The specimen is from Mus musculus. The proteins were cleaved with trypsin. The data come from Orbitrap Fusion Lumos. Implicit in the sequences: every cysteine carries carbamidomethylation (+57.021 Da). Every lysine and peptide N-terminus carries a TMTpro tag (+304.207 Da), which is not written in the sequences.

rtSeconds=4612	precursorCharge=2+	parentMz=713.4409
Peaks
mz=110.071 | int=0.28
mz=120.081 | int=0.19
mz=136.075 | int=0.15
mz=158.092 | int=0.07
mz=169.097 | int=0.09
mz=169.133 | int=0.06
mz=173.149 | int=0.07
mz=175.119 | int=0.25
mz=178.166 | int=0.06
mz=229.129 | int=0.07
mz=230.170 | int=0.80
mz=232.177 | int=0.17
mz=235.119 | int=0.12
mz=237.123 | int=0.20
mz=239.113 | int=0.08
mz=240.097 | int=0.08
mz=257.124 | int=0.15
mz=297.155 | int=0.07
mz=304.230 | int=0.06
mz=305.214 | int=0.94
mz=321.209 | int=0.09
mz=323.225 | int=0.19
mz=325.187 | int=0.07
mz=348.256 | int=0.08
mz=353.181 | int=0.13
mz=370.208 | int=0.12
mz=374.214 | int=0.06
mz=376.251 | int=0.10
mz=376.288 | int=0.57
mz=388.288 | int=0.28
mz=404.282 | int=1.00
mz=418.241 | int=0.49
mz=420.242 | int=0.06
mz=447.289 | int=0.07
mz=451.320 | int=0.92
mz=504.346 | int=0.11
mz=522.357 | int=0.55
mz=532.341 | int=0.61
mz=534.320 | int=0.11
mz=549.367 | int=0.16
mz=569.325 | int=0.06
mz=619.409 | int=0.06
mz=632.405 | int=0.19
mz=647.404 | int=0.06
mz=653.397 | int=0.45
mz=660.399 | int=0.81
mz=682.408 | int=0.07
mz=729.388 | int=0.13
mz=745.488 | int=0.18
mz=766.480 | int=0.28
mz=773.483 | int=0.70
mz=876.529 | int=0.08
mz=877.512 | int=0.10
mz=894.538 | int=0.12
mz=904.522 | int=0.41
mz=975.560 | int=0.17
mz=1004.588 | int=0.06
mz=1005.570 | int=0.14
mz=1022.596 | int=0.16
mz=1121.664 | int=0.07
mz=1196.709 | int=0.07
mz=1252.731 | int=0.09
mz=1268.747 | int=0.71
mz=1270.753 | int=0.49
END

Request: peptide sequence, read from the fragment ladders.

Neutral precursor mass: 1424.867 Da, from m/z 713.4409 at charge 2+.

y series, read from the C-terminus, beginning at water plus a proton (19.018):
y1 451.320: +432.302 = K(+304.21)
y2 522.357: +71.037 = A
y3 653.397: +131.040 = M
y4 766.480: +113.083 = L/I
y5 894.538: +128.058 = Q
y6 1022.596: +128.058 = Q
Gap between the last y ion and the whole peptide (MH+): 403.28 = V with the terminal +304.21

Beginning at a proton (1.007), read the b ions from the N-terminus:
b1 404.282: +403.275 = V with the terminal +304.21
b2 532.341: +128.059 = Q
b3 660.399: +128.058 = Q
b4 773.483: +113.084 = L/I
b5 904.522: +131.039 = M
b6 975.560: +71.038 = A
The gap from the last b ion to the whole peptide (MH+, less water) is 432.30, which corresponds to K(+304.21)

This spectrum was matched to VQQLMAK, which has a computed mass of 1424.867 Da. Caveat: nothing in these steps tells L from I.

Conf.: secure
Peak annotations: 451.320 (y1); 522.357 (y2); 653.397 (y3); 766.480 (y4); 894.538 (y5); 1022.596 (y6); 404.282 (b1); 532.341 (b2); 660.399 (b3); 773.483 (b4); 904.522 (b5); 975.560 (b6); 877.512 (y5-NH3); 1005.570 (y6-NH3); 376.288 (a1); 504.346 (a2); 632.405 (a3); 745.488 (a4); 876.529 (a5); 229.129 (QQ-CO internal); 257.124 (QQ internal); 370.208 (QQL internal); 305.214 (tag ion)
Likely co-fragmented peptide: AASIFGGAKPVDTAAR (3+), giving 175.119 (y1); 418.241 (y4); 447.289 (b2); 534.320 (b3); 647.404 (b4); 729.388 (y7)